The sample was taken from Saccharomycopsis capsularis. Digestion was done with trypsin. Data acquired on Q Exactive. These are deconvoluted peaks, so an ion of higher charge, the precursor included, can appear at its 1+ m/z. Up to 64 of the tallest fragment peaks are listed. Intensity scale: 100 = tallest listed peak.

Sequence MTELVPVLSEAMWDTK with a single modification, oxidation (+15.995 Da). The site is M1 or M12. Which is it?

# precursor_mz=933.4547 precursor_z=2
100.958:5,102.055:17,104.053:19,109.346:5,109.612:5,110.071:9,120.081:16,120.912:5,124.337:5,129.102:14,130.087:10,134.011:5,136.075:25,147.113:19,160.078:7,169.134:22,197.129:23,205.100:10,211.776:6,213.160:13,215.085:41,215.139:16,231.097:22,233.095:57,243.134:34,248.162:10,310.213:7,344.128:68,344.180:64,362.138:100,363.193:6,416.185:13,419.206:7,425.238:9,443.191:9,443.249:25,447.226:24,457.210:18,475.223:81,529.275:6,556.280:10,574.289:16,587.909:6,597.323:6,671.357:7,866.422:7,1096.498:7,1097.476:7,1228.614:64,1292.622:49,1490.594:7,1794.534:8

The position is M12, as in MTELVPVLSEAM[Oxidation]WDTK. Checked against b2 at 233.095, b3 at 362.138 and b4 at 475.223: M12 fits, no fit for M1.

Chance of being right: 99%
Peak assignments: E immonium (102.055), M immonium (104.053), y1-H2O (129.102), y1-NH3 (130.087), y1 (147.113), internal-VP-CO (169.134), internal-VP (197.129), a2 (205.100), internal-LV (213.160), b2-H2O (215.085), internal-EL-CO (215.139), internal-TE (231.097), b2 (233.095), internal-EL (243.134), y2 (248.162), internal-LVP (310.213), b3-H2O (344.128), internal-TEL (344.180), b3 (362.138), y3 (363.193), internal-TELV (443.249), a4 (447.226), b4-H2O (457.210), b4 (475.223), b5-H2O (556.280), b5 (574.289), internal-PVLSEA (597.323), y9 (1096.498), y11-CH4SO (1228.614), y11 (1292.622)